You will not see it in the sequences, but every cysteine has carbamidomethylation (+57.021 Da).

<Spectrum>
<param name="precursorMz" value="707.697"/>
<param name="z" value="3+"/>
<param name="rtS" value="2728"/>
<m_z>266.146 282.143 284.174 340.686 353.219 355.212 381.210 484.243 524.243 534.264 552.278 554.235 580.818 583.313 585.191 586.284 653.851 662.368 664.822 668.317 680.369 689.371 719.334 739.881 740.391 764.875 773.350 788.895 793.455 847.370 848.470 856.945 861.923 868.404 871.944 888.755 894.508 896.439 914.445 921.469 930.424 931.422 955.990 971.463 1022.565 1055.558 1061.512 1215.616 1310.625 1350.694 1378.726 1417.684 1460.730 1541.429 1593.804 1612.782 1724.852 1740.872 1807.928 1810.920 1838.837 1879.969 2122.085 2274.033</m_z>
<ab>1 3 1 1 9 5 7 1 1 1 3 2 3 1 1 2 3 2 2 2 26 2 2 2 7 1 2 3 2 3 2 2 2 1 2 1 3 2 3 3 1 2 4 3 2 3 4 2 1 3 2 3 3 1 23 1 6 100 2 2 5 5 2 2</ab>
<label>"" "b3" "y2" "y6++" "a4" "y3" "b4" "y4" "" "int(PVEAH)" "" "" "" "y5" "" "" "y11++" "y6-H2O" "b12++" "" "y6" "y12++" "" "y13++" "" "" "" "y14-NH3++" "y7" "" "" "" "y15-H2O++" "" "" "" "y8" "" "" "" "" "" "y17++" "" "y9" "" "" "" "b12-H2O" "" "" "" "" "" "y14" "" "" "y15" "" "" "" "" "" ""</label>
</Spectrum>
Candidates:
- (-17.03)-QVAVFDTAFHQTIPVEAHK, 0.99
Mods: cyclisation to pyroglutamate on the N-terminus; Elemental formula: C98H145N25O28; Calculated mass: 2120.0691 Da; Species: Flavobacterium johnsoniae

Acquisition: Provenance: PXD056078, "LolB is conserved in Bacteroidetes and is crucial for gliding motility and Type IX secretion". The sample is from Flavobacterium johnsoniae. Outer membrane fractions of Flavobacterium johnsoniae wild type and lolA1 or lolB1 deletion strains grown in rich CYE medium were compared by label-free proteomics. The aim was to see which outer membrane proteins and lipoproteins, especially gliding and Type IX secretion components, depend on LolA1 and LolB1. For digestion, trypsin was used. Note that the instrument was timsTOF Pro.